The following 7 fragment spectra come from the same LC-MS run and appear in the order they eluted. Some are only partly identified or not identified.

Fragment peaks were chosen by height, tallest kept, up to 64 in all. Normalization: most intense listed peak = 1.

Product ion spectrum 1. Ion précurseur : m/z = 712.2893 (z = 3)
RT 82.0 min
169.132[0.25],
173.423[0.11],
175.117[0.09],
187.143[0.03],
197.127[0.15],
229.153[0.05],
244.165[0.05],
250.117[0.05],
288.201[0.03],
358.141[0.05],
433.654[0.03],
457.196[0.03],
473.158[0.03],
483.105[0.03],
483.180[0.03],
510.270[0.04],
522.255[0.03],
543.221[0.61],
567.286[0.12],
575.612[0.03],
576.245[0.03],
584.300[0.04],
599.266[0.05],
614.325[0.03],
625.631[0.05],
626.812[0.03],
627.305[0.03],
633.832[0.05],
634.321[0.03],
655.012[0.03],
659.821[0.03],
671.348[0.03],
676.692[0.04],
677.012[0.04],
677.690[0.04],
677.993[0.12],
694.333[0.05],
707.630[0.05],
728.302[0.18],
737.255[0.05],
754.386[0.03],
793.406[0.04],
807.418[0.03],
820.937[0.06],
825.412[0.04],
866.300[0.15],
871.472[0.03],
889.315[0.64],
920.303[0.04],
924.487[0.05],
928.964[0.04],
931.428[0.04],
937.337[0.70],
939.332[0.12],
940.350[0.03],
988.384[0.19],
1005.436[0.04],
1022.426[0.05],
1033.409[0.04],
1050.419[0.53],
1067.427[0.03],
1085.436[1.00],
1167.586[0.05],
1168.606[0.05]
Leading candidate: KATC[+58.0055]NC[+58.0055]EAIPVC[+58.0055]C[+58.0055]GTAYR (prob. 90%)
Organism: [Clostridium] asparagiforme
Annotation:
169.132[0.25] (PV-CO internal),
173.423[0.11] (none),
175.117[0.09] (y_1),
187.143[0.03] (none),
197.127[0.15] (PV internal),
229.153[0.05] (none),
244.165[0.05] (none),
250.117[0.05] (none),
288.201[0.03] (none),
358.141[0.05] (PVC[+58.0055] internal),
433.654[0.03] (b_7++),
457.196[0.03] (none),
473.158[0.03] (none),
483.105[0.03] (none),
483.180[0.03] (none),
510.270[0.04] (y_4),
522.255[0.03] (none),
543.221[0.61] (y_9++),
567.286[0.12] (y_5),
575.612[0.03] (none),
576.245[0.03] (b_5),
584.300[0.04] (none),
599.266[0.05] (none),
614.325[0.03] (none),
625.631[0.05] (none),
626.812[0.03] (none),
627.305[0.03] (none),
633.832[0.05] (none),
634.321[0.03] (none),
655.012[0.03] (none),
659.821[0.03] (none),
671.348[0.03] (none),
676.692[0.04] (none),
677.012[0.04] (none),
677.690[0.04] (none),
677.993[0.12] (none),
694.333[0.05] (none),
707.630[0.05] (none),
728.302[0.18] (y_6),
737.255[0.05] (b_6),
754.386[0.03] (none),
793.406[0.04] (none),
807.418[0.03] (none),
820.937[0.06] (none),
825.412[0.04] (none),
866.300[0.15] (b_7),
871.472[0.03] (none),
889.315[0.64] (y_7),
920.303[0.04] (b_8-NH3),
924.487[0.05] (none),
928.964[0.04] (none),
931.428[0.04] (none),
937.337[0.70] (b_8),
939.332[0.12] (none),
940.350[0.03] (none),
988.384[0.19] (y_8),
1005.436[0.04] (none),
1022.426[0.05] (a_9),
1033.409[0.04] (none),
1050.419[0.53] (b_9),
1067.427[0.03] (y_9-H2O),
1085.436[1.00] (y_9),
1167.586[0.05] (none),
1168.606[0.05] (none)

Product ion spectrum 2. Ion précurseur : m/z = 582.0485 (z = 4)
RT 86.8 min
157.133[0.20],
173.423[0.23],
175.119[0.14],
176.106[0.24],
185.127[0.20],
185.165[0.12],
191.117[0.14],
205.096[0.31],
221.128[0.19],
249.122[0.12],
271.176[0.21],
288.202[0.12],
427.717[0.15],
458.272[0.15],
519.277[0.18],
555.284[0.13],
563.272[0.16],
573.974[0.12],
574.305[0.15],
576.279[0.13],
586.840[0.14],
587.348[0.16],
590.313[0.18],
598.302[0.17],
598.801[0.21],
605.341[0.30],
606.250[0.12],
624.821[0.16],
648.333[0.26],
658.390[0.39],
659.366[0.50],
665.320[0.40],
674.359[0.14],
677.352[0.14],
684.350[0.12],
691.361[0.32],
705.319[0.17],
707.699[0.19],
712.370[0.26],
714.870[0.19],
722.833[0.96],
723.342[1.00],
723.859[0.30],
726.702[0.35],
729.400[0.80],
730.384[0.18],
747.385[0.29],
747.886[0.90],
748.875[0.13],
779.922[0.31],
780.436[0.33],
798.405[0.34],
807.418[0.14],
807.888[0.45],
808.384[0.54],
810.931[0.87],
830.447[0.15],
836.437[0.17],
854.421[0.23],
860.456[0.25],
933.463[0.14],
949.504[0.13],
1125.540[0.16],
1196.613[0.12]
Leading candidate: FGADTNVYGLDKQKEIEEIR (prob. 45%) or FGADTNVYGIDKQKEIEEIR (prob. 45%)
The sequence fits with Ile and with Leu.
Annotation, assuming the first:
157.133[0.20] (none),
173.423[0.23] (none),
175.119[0.14] (y_1),
176.106[0.24] (none),
185.127[0.20] (none),
185.165[0.12] (none),
191.117[0.14] (none),
205.096[0.31] (b_2),
221.128[0.19] (none),
249.122[0.12] (none),
271.176[0.21] (y_2-NH3),
288.202[0.12] (y_2),
427.717[0.15] (none),
458.272[0.15] (none),
519.277[0.18] (none),
555.284[0.13] (none),
563.272[0.16] (none),
573.974[0.12] (y_14+++),
574.305[0.15] (y_14+++ 13C),
576.279[0.13] (none),
586.840[0.14] (y_9++),
587.348[0.16] (none),
590.313[0.18] (none),
598.302[0.17] (none),
598.801[0.21] (none),
605.341[0.30] (none),
606.250[0.12] (b_6),
624.821[0.16] (none),
648.333[0.26] (none),
658.390[0.39] (none),
659.366[0.50] (y_5),
665.320[0.40] (none),
674.359[0.14] (none),
677.352[0.14] (none),
684.350[0.12] (none),
691.361[0.32] (none),
705.319[0.17] (b_7),
707.699[0.19] (y_18+++),
712.370[0.26] (none),
714.870[0.19] (none),
722.833[0.96] (none),
723.342[1.00] (none),
723.859[0.30] (none),
726.702[0.35] (y_19+++),
729.400[0.80] (y_12++),
730.384[0.18] (none),
747.385[0.29] (none),
747.886[0.90] (none),
748.875[0.13] (none),
779.922[0.31] (none),
780.436[0.33] (none),
798.405[0.34] (none),
807.418[0.14] (none),
807.888[0.45] (none),
808.384[0.54] (none),
810.931[0.87] (y_13++),
830.447[0.15] (none),
836.437[0.17] (none),
854.421[0.23] (none),
860.456[0.25] (y_14++),
933.463[0.14] (none),
949.504[0.13] (none),
1125.540[0.16] (none),
1196.613[0.12] (none)

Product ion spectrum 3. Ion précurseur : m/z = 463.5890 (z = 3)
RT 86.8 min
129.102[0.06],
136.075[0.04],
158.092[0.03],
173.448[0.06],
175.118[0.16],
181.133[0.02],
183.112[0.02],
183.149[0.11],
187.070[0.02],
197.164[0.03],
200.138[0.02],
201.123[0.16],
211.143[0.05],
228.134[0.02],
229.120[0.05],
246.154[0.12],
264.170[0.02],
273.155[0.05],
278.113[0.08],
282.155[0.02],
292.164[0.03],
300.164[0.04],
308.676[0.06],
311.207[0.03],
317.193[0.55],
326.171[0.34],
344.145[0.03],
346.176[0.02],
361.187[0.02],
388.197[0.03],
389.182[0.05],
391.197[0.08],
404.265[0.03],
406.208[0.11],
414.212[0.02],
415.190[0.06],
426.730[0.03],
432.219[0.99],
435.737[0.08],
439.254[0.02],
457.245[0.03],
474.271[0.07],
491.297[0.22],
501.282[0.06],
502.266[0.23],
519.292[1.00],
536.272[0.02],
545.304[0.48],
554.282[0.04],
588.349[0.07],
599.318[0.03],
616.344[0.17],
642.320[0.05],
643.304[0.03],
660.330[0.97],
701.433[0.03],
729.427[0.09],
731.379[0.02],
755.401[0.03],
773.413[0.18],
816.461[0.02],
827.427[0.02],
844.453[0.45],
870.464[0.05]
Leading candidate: KYNIPLDIDAAR (prob. 99%)
Calculated mass: 1387.7460 Da; Precursor error: -0.6 ppm; Bonds covered: 10 of 11; Organism: Enterocloster citroniae
Annotation:
129.102[0.06] (none),
136.075[0.04] (imm. Y),
158.092[0.03] (y_1-NH3),
173.448[0.06] (none),
175.118[0.16] (y_1),
181.133[0.02] (none),
183.112[0.02] (none),
183.149[0.11] (IP-CO internal),
187.070[0.02] (DA internal),
197.164[0.03] (none),
200.138[0.02] (NI-CO internal),
201.123[0.16] (LD-CO internal),
211.143[0.05] (IP internal),
228.134[0.02] (NI internal),
229.120[0.05] (LD internal),
246.154[0.12] (y_2),
264.170[0.02] (a_2),
273.155[0.05] (y_5++),
278.113[0.08] (YN internal),
282.155[0.02] (none),
292.164[0.03] (b_2),
300.164[0.04] (y_3-NH3),
308.676[0.06] (b_5++),
311.207[0.03] (none),
317.193[0.55] (y_3),
326.171[0.34] (PLD internal),
344.145[0.03] (DID internal),
346.176[0.02] (none),
361.187[0.02] (none),
388.197[0.03] (b_3-H2O),
389.182[0.05] (b_3-NH3),
391.197[0.08] (YNI internal),
404.265[0.03] (none),
406.208[0.11] (b_3),
414.212[0.02] (y_4-H2O),
415.190[0.06] (y_4-NH3),
426.730[0.03] (y_8-H2O++),
432.219[0.99] (y_4),
435.737[0.08] (y_8++),
439.254[0.02] (IPLD internal),
457.245[0.03] (none),
474.271[0.07] (none),
491.297[0.22] (a_4),
501.282[0.06] (b_4-H2O),
502.266[0.23] (b_4-NH3),
519.292[1.00] (b_4),
536.272[0.02] (none),
545.304[0.48] (y_5),
554.282[0.04] (PLDID internal),
588.349[0.07] (a_5),
599.318[0.03] (b_5-NH3),
616.344[0.17] (b_5),
642.320[0.05] (y_6-H2O),
643.304[0.03] (y_6-NH3),
660.330[0.97] (y_6),
701.433[0.03] (a_6),
729.427[0.09] (b_6),
731.379[0.02] (none),
755.401[0.03] (y_7-H2O),
773.413[0.18] (y_7),
816.461[0.02] (a_7),
827.427[0.02] (b_7-NH3),
844.453[0.45] (b_7),
870.464[0.05] (y_8)

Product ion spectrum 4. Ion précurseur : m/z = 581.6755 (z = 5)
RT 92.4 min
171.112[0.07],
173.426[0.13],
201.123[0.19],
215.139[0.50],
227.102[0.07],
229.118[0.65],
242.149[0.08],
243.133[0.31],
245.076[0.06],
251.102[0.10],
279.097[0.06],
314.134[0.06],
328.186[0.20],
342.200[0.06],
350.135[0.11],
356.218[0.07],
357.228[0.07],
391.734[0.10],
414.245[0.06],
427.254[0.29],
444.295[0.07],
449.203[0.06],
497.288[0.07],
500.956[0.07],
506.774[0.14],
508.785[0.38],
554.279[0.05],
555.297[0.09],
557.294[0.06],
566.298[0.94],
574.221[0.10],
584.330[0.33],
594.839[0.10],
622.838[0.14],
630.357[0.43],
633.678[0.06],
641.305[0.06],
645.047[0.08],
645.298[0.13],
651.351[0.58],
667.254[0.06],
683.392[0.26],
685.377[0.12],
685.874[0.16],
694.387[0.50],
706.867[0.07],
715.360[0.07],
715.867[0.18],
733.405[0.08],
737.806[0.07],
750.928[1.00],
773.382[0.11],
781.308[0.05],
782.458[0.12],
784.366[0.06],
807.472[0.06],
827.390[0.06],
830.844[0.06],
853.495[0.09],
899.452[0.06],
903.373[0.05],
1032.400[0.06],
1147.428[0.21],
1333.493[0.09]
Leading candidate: VEVPESWKNC[+58.0055]EDEGLDYAVVSHGRK (prob. 90%)
Organism: Enterocloster citroniae
Annotation:
171.112[0.07] (GL internal),
173.426[0.13] (none),
201.123[0.19] (a_2),
215.139[0.50] (none),
227.102[0.07] (PE internal),
229.118[0.65] (b_2),
242.149[0.08] (none),
243.133[0.31] (none),
245.076[0.06] (ED internal),
251.102[0.10] (DY-CO internal),
279.097[0.06] (DY internal),
314.134[0.06] (PES internal),
328.186[0.20] (b_3),
342.200[0.06] (y_6++),
350.135[0.11] (DYA internal),
356.218[0.07] (none),
357.228[0.07] (none),
391.734[0.10] (y_7++),
414.245[0.06] (none),
427.254[0.29] (y_8++),
444.295[0.07] (none),
449.203[0.06] (GLDY internal),
497.288[0.07] (y_4),
500.956[0.07] (none),
506.774[0.14] (none),
508.785[0.38] (y_9++),
554.279[0.05] (b_5),
555.297[0.09] (none),
557.294[0.06] (y_10-H2O++),
566.298[0.94] (y_10++),
574.221[0.10] (none),
584.330[0.33] (y_5),
594.839[0.10] (none),
622.838[0.14] (y_11++),
630.357[0.43] (none),
633.678[0.06] (none),
641.305[0.06] (b_6),
645.047[0.08] (none),
645.298[0.13] (none),
651.351[0.58] (y_12++),
667.254[0.06] (none),
683.392[0.26] (y_6),
685.377[0.12] (none),
685.874[0.16] (none),
694.387[0.50] (none),
706.867[0.07] (y_13-H2O++),
715.360[0.07] (none),
715.867[0.18] (y_13++),
733.405[0.08] (none),
737.806[0.07] (b_12++),
750.928[1.00] (none),
773.382[0.11] (y_14++),
781.308[0.05] (none),
782.458[0.12] (y_7),
784.366[0.06] (y_20+++),
807.472[0.06] (none),
827.390[0.06] (b_7),
830.844[0.06] (b_14++),
853.495[0.09] (y_8),
899.452[0.06] (none),
903.373[0.05] (none),
1032.400[0.06] (none),
1147.428[0.21] (none),
1333.493[0.09] (none)

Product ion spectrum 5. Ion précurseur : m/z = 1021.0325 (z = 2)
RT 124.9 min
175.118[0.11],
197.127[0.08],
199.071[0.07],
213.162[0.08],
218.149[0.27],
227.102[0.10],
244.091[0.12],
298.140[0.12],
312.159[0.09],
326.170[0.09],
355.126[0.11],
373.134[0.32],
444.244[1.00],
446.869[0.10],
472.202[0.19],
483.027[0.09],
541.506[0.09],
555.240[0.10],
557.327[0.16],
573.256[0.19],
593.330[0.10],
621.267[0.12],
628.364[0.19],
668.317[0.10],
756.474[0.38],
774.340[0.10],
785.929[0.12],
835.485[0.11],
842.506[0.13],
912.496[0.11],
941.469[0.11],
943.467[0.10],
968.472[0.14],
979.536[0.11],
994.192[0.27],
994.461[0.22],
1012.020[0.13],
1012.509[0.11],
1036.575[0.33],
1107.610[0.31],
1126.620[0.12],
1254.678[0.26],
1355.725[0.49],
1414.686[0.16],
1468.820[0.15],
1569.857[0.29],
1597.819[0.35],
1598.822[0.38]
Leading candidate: DGAEVTLTFAGHTIALPEAK (prob. 99%)
Calculated mass: 2040.0528 Da; Precursor error: -1.1 ppm; Bonds covered: 12 of 19; Organism: [Clostridium] asparagiforme
Annotation:
175.118[0.11] (none),
197.127[0.08] (none),
199.071[0.07] (none),
213.162[0.08] (none),
218.149[0.27] (y_2),
227.102[0.10] (PE internal),
244.091[0.12] (b_3),
298.140[0.12] (PEA internal),
312.159[0.09] (none),
326.170[0.09] (none),
355.126[0.11] (b_4-H2O),
373.134[0.32] (b_4),
444.244[1.00] (y_4),
446.869[0.10] (none),
472.202[0.19] (b_5),
483.027[0.09] (none),
541.506[0.09] (none),
555.240[0.10] (b_6-H2O),
557.327[0.16] (y_5),
573.256[0.19] (none),
593.330[0.10] (none),
621.267[0.12] (none),
628.364[0.19] (y_6),
668.317[0.10] (b_7-H2O),
756.474[0.38] (none),
774.340[0.10] (none),
785.929[0.12] (none),
835.485[0.11] (none),
842.506[0.13] (none),
912.496[0.11] (none),
941.469[0.11] (none),
943.467[0.10] (none),
968.472[0.14] (none),
979.536[0.11] (none),
994.192[0.27] (none),
994.461[0.22] (none),
1012.020[0.13] (p-H2O++),
1012.509[0.11] (p-NH3++),
1036.575[0.33] (y_10),
1107.610[0.31] (y_11),
1126.620[0.12] (none),
1254.678[0.26] (y_12),
1355.725[0.49] (y_13),
1414.686[0.16] (none),
1468.820[0.15] (y_14),
1569.857[0.29] (y_15),
1597.819[0.35] (b_16),
1598.822[0.38] (b_16 13C)

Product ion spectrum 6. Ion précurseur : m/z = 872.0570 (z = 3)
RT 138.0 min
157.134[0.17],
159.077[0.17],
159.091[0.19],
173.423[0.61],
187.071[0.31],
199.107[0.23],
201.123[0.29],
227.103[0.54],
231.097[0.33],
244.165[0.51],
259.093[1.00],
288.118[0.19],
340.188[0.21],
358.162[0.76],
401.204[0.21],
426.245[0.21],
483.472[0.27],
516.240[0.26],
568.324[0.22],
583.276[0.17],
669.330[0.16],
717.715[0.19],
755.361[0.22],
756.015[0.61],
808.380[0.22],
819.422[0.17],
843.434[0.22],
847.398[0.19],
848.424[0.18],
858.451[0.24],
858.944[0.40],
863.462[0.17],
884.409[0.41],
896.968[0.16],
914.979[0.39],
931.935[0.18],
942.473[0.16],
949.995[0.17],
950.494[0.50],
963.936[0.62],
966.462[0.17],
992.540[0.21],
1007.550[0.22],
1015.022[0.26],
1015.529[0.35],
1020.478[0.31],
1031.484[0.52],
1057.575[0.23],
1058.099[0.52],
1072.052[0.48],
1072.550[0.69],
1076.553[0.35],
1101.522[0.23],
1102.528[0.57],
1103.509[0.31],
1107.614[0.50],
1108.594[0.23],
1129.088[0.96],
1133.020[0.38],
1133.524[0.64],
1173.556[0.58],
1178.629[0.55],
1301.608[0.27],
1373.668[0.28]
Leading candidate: EGYPEIGM[Oxidation]YWAQAAFEEAEHAAK (prob. 90%)
Calculated mass: 2613.1482 Da; Precursor error: +0.4 ppm; Bonds covered: 9 of 22
Annotation:
157.134[0.17] (none),
159.077[0.17] (a_2),
159.091[0.19] (imm. W),
173.423[0.61] (none),
187.071[0.31] (b_2),
199.107[0.23] (none),
201.123[0.29] (y_2-NH3),
227.103[0.54] (none),
231.097[0.33] (none),
244.165[0.51] (none),
259.093[1.00] (none),
288.118[0.19] (none),
340.188[0.21] (none),
358.162[0.76] (none),
401.204[0.21] (none),
426.245[0.21] (y_4),
483.472[0.27] (none),
516.240[0.26] (y_9++),
568.324[0.22] (none),
583.276[0.17] (none),
669.330[0.16] (none),
717.715[0.19] (none),
755.361[0.22] (y_7),
756.015[0.61] (none),
808.380[0.22] (none),
819.422[0.17] (none),
843.434[0.22] (none),
847.398[0.19] (none),
848.424[0.18] (none),
858.451[0.24] (none),
858.944[0.40] (none),
863.462[0.17] (none),
884.409[0.41] (y_8),
896.968[0.16] (none),
914.979[0.39] (none),
931.935[0.18] (none),
942.473[0.16] (none),
949.995[0.17] (none),
950.494[0.50] (none),
963.936[0.62] (none),
966.462[0.17] (none),
992.540[0.21] (none),
1007.550[0.22] (none),
1015.022[0.26] (none),
1015.529[0.35] (none),
1020.478[0.31] (none),
1031.484[0.52] (y_9),
1057.575[0.23] (none),
1058.099[0.52] (none),
1072.052[0.48] (none),
1072.550[0.69] (none),
1076.553[0.35] (none),
1101.522[0.23] (none),
1102.528[0.57] (y_10),
1103.509[0.31] (none),
1107.614[0.50] (none),
1108.594[0.23] (none),
1129.088[0.96] (none),
1133.020[0.38] (y_20++),
1133.524[0.64] (y_20++ 13C),
1173.556[0.58] (y_11),
1178.629[0.55] (none),
1301.608[0.27] (y_12),
1373.668[0.28] (none)

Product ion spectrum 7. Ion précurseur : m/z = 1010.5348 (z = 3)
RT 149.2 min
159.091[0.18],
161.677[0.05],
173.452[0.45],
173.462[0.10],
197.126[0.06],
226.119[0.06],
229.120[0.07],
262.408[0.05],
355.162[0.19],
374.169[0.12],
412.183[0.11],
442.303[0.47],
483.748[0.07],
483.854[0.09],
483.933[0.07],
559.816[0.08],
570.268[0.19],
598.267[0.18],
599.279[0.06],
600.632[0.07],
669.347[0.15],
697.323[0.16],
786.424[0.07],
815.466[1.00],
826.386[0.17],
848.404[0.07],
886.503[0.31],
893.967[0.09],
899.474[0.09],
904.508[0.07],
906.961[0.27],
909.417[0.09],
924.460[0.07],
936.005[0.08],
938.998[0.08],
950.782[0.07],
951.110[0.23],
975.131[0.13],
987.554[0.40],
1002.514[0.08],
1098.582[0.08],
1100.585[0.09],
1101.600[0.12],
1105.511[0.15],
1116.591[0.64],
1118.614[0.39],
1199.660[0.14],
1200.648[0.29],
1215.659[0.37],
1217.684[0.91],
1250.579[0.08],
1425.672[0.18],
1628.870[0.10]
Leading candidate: QLDILAHLDVVPAGEGWVETAPFEPVVK (prob. 90%)
Calculated mass: 3028.5910 Da; Precursor error: -2.8 ppm; Bonds covered: 10 of 27; Organism: Enterocloster hominis
Annotation:
159.091[0.18] (imm. W),
161.677[0.05] (none),
173.452[0.45] (none),
173.462[0.10] (none),
197.126[0.06] (none),
226.119[0.06] (PAG internal),
229.120[0.07] (LD internal),
262.408[0.05] (none),
355.162[0.19] (PAGE internal),
374.169[0.12] (PFE internal),
412.183[0.11] (PAGEG internal),
442.303[0.47] (y_4),
483.748[0.07] (none),
483.854[0.09] (none),
483.933[0.07] (none),
559.816[0.08] (b_10++),
570.268[0.19] (none),
598.267[0.18] (none),
599.279[0.06] (none),
600.632[0.07] (none),
669.347[0.15] (none),
697.323[0.16] (none),
786.424[0.07] (b_15++),
815.466[1.00] (y_7),
826.386[0.17] (none),
848.404[0.07] (none),
886.503[0.31] (y_8),
893.967[0.09] (none),
899.474[0.09] (b_17-NH3++),
904.508[0.07] (none),
906.961[0.27] (y_17++),
909.417[0.09] (none),
924.460[0.07] (none),
936.005[0.08] (none),
938.998[0.08] (none),
950.782[0.07] (none),
951.110[0.23] (none),
975.131[0.13] (none),
987.554[0.40] (y_9),
1002.514[0.08] (b_9-NH3),
1098.582[0.08] (y_10-H2O),
1100.585[0.09] (none),
1101.600[0.12] (b_10-NH3),
1105.511[0.15] (none),
1116.591[0.64] (y_10),
1118.614[0.39] (b_10),
1199.660[0.14] (b_11-H2O),
1200.648[0.29] (b_11-NH3),
1215.659[0.37] (y_11),
1217.684[0.91] (b_11),
1250.579[0.08] (none),
1425.672[0.18] (none),
1628.870[0.10] (b_16)

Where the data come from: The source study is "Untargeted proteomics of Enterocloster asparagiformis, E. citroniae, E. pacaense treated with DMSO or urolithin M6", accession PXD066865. Experimental condition: material: cell lysate; treatment: vehicle (DMSO); time: 4 h. Enzymatic digestion was performed using trypsin. Spectra from Orbitrap Fusion.